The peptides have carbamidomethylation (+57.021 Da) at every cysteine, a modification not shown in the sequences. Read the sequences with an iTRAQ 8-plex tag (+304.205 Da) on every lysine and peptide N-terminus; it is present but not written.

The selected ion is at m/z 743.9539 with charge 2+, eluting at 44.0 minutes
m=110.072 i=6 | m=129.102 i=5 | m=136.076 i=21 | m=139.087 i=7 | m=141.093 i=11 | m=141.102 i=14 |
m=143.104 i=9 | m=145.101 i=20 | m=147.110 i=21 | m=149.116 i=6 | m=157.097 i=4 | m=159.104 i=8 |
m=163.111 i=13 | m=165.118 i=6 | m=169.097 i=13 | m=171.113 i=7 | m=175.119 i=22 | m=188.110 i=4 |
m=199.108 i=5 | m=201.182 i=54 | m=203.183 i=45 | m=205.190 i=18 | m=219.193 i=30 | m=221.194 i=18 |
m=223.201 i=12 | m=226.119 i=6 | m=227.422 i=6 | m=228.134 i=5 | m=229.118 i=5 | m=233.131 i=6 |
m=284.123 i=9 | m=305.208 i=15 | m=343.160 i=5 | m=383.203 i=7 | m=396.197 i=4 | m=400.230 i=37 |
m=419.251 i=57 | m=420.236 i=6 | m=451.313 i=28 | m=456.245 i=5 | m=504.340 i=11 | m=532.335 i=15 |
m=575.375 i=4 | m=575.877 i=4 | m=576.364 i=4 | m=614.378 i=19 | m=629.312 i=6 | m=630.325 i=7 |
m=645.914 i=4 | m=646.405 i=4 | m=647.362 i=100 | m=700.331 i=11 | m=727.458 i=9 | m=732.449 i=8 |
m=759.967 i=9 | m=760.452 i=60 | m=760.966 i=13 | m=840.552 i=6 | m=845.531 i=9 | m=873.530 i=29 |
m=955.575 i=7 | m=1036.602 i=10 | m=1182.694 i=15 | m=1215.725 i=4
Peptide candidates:
1) NLDLLYK, probability 0.50
2) NIDLIYK, probability 0.50
These differ only by I and L, which have the same mass.
Measured neutral mass: 1485.893 Da
Fragment matches for the first candidate:
136.076 → immonium Y
305.208 → intact tag
419.251 → b1
451.313 → y1
504.340 → a2
532.335 → b2
614.378 → y2
630.325 → b3-NH3
647.362 → b3
727.458 → y3
732.449 → a4
760.452 → b4
840.552 → y4
845.531 → a5
873.530 → b5
955.575 → y5
1036.602 → b6

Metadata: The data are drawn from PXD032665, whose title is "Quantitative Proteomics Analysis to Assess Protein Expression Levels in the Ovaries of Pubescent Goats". Species sampled: Capra hircus. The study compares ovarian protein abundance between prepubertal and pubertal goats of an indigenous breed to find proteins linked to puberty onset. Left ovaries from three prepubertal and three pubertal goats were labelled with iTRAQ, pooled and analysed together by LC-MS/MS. The sample: strain: Anhui white goat; material: ovary; itraq mix: prepubertal and pubertal ovaries. The proteins were cleaved with trypsin. MS instrument: Q Exactive HF.